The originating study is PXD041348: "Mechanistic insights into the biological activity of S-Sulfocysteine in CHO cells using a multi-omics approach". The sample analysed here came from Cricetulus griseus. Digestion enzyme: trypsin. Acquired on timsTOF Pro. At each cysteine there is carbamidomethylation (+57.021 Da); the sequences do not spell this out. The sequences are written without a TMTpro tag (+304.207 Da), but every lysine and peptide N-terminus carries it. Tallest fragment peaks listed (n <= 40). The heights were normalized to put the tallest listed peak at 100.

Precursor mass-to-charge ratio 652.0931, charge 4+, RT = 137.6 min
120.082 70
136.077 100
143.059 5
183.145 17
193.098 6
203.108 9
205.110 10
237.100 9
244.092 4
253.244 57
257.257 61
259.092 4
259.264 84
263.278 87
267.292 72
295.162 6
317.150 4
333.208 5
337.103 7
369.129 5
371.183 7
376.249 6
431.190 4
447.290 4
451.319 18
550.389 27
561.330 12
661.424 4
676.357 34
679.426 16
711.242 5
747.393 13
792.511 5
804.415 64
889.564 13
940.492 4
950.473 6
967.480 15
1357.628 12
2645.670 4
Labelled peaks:
y1 +K	451.32
y2 +V	550.39
y3 +E	679.43
y4 +I	792.51
y5 +P	889.56
b1 +A	376.25
b2 +A	447.29
b3 +N	561.33
b4 +D	676.36
b5 +A	747.39
b6 +G	804.42
b7 +Y	967.48
b10 +FNE	1357.63
y3-H2O	661.42
int(NE)	244.09
int(EE)	259.09
immonium F	120.08
immonium Y	136.08
Match: AANDAGYFNEEMVPIEVK
Confidence: 99%
Modifications: only the fixed ones | Calculated monoisotopic mass: 2604.3391 Da | Precursor mass error: +1.6 ppm | Share of listed intensity explained: 47% | Bonds covered: 13 of 17 | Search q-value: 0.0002 | Neutral mass: 2604.343 Da | Order not fixed by the main ion series: F8-E10, E11-V13